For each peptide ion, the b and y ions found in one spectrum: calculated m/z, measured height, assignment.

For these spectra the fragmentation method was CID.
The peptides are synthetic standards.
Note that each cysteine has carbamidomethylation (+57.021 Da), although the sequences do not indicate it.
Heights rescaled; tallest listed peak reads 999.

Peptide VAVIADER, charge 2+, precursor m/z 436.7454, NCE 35
171.113 390 b2
175.119 40 y1
245.616 10 y4²⁺
270.181 390 b3
302.158 10 y5²⁺
304.162 210 y2
351.693 500 y6²⁺
383.265 350 b4
387.211 40 y7²⁺
419.188 440 y3
454.302 130 b5
490.226 789 y4
569.329 180 b6
603.310 889 y5
698.372 20 b7
702.378 999 y6
773.415 80 y7

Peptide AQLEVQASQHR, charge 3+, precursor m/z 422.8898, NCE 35
200.103 120 b2
313.187 20 b3
413.220 40 y7²⁺
477.741 90 y8²⁺
534.283 999 y9²⁺
598.306 20 y5

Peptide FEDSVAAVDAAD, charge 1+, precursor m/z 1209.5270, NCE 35
392.145 30 b3
490.214 20 y5
561.251 30 y6
578.246 40 b5
632.289 70 y7
649.283 90 b6
720.320 220 b7
818.389 30 y9
819.388 470 b8
933.416 20 y10
934.415 270 b9
1005.452 480 b10
1062.459 20 y11
1076.490 999 b11

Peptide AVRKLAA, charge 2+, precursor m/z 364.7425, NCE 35
161.092 240 y2
171.113 100 b2
274.176 30 y3
279.690 10 y5²⁺
284.700 240 b5²⁺
320.219 999 b6²⁺
327.214 80 b3
329.224 909 y6²⁺
402.271 50 y4
455.309 200 b4
558.372 150 y5
568.393 430 b5
639.430 60 b6
657.441 30 y6

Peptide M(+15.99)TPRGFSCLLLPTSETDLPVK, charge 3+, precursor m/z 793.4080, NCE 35
343.234 110 y3
456.318 50 y4
477.202 20 b8²⁺
502.244 20 b4
533.744 150 b9²⁺
543.787 310 y10²⁺
559.266 20 b5
571.345 40 y5
590.286 350 b10²⁺
600.330 150 y11²⁺
646.828 999 b11²⁺
656.872 30 y12²⁺
672.393 60 y6
695.354 50 b12²⁺
706.334 50 b6
713.414 40 y13²⁺
745.878 80 b13²⁺
801.435 40 y7
836.945 20 y15²⁺
853.916 30 b15²⁺
888.467 80 y8
904.440 70 b16²⁺
910.479 10 y16²⁺
938.990 40 y17²⁺
953.397 50 b8
961.953 70 b17²⁺
989.515 60 y9
1018.495 579 b18²⁺
1065.567 30 y19²⁺
1066.481 70 b9
1086.568 939 y10
1116.091 30 y20²⁺
1116.556 210 b20²⁺
1179.565 80 b10
1199.652 90 y11
1292.649 230 b11
1312.736 20 y12

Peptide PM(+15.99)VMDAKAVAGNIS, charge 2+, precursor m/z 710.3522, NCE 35
245.095 90 b2
344.164 110 b3
390.198 30 y4
430.704 20 b8²⁺
461.235 80 y5
473.254 20 y10²⁺
475.204 120 b4
480.238 20 b9²⁺
515.757 40 b10²⁺
538.774 40 y11²⁺
544.267 70 b11²⁺
560.304 80 y6
588.308 50 y12²⁺
590.231 300 b5
601.289 340 b12²⁺
631.341 90 y7
657.831 999 b13²⁺
661.268 230 b6
661.826 70 y13²⁺
759.436 60 y8
789.363 110 b7
830.473 240 y9
860.400 120 b8
945.500 160 y10
959.469 450 b9
1030.506 170 b10
1076.541 140 y11
1087.527 60 b11
1175.609 200 y12
1201.570 50 b12

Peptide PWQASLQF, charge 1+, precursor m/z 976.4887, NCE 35
284.139 40 b2
412.198 450 b3
483.235 390 b4
494.261 40 y4
565.298 30 y5
570.267 160 b5
683.351 350 b6
693.357 130 y6
811.410 999 b7
879.436 30 y7

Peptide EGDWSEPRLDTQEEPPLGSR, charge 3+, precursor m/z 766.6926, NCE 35
265.158 20 y5²⁺
302.098 40 b3
313.685 160 y6²⁺
319.172 30 y3
432.257 20 y4
442.727 30 y8²⁺
479.207 10 b8²⁺
488.178 60 b4
506.757 70 y9²⁺
529.309 100 y5
557.280 90 y10²⁺
575.210 30 b5
593.262 30 b10²⁺
614.794 10 y11²⁺
626.362 749 y6
643.786 60 b11²⁺
671.336 40 y12²⁺
704.252 130 b6
707.815 80 b12²⁺
749.386 999 y13²⁺
755.405 290 y7
772.337 20 b13²⁺
797.913 659 y14²⁺
801.305 30 b7
836.858 340 b14²⁺
862.434 180 y15²⁺
884.447 140 y8
885.384 120 b15²⁺
905.950 460 y16²⁺
933.911 30 b16²⁺
957.406 30 b8
990.453 30 b17²⁺
998.990 140 y17²⁺
1012.506 30 y9
1056.503 60 y18²⁺
1062.479 50 b19²⁺
1070.490 10 b9
1085.014 30 y19²⁺
1113.553 20 y10
1185.517 50 b10
1286.565 30 b11
1672.708 30 b14

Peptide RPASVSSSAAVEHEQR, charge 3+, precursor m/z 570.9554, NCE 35
175.119 56 y1
254.161 34 b2
256.153 247 b5²⁺
285.143 247 y4²⁺
299.669 67 b6²⁺
303.178 685 y2
325.198 45 b3
343.185 22 b7²⁺
349.664 79 y5²⁺
386.701 45 b8²⁺
399.199 247 y6²⁺
412.230 34 b4
422.220 202 b9²⁺
432.220 314 y3
434.717 258 y7²⁺
457.738 471 b10²⁺
470.236 146 y8²⁺
507.272 157 b11²⁺
511.299 135 b5
513.752 123 y9²⁺
557.268 90 y10²⁺
598.331 101 b6
600.784 34 y11²⁺
640.323 303 b13²⁺
650.318 34 y12²⁺
685.363 123 b7
698.322 999 y5
704.844 932 b14²⁺
729.353 22 y14²⁺
768.874 292 b15²⁺
772.395 135 b8
777.879 348 y15²⁺
797.390 517 y6
843.432 292 b9
868.427 314 y7
914.469 618 b10
939.464 79 y8
1013.537 146 b11
1026.496 34 y9
1142.580 168 b12

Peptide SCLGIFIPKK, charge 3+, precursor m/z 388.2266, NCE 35
186.634 60 y3²⁺
243.176 10 y4²⁺
248.070 170 b2
316.710 50 y5²⁺
361.154 30 b3
372.261 300 y3
373.252 90 y6²⁺
401.763 140 y7²⁺
418.175 20 b4
458.305 999 y8²⁺
485.345 50 y4
531.260 40 b5
538.320 80 y9²⁺
632.413 70 y5
678.328 100 b6

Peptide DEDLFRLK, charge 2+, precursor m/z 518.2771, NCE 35
245.077 220 b2
260.197 60 y2
338.729 180 y5²⁺
360.104 500 b3
388.682 30 b6²⁺
396.242 589 y6²⁺
416.298 200 y3
445.224 60 b7²⁺
460.764 999 y7²⁺
473.188 80 b4
563.366 539 y4
620.256 30 b5
676.450 430 y5
776.357 160 b6
791.477 470 y6
889.441 230 b7

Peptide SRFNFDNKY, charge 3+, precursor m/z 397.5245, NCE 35
122.574 20 b2²⁺
182.081 494 y1
212.613 40 y3²⁺
244.140 192 b2
253.130 91 b4²⁺
270.127 101 y4²⁺
310.176 40 y2
326.664 726 b5²⁺
343.661 293 y5²⁺
384.177 596 b6²⁺
391.209 434 b3
424.219 616 y3
441.199 61 b7²⁺
474.217 161 y7²⁺
505.252 424 b4
539.246 999 y4
552.267 40 y8²⁺
652.320 61 b5
686.314 71 y5
767.347 20 b6
881.390 30 b7